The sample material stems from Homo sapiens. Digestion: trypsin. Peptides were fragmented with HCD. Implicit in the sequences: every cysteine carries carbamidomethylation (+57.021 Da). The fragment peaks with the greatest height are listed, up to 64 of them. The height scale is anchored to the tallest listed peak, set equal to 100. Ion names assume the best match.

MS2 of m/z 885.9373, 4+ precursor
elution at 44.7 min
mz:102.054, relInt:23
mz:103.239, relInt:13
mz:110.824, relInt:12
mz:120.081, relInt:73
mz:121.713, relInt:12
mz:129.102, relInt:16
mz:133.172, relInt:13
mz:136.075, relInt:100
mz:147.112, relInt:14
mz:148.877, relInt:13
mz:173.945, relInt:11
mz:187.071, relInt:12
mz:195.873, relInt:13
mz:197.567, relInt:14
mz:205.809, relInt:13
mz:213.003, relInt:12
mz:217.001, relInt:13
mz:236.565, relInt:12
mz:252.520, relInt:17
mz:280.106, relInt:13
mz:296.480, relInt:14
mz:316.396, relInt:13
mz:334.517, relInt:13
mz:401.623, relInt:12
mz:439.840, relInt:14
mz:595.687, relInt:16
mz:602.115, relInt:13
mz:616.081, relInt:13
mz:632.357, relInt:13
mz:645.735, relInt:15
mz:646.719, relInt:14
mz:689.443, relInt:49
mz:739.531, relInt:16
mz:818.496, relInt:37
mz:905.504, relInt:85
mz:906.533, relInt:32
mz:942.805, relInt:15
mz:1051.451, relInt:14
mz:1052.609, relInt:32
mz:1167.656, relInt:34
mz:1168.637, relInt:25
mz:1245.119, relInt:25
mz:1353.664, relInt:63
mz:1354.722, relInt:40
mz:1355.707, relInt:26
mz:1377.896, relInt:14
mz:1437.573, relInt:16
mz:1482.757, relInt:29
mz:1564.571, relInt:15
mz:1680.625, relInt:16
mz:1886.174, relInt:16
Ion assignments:
* 147.112 = y1 +K
* 689.443 = y6
* 905.504 = y8 +SE
* 1353.664 = y12
* 129.102 = y1-H2O
* 102.054 = imm(E)
* 120.081 = imm(F)
* 136.075 = imm(Y)
Hits: {"[Acetyl]-RALSSQHQARIEIESFYEGEDFSETLTRAK": "60%"}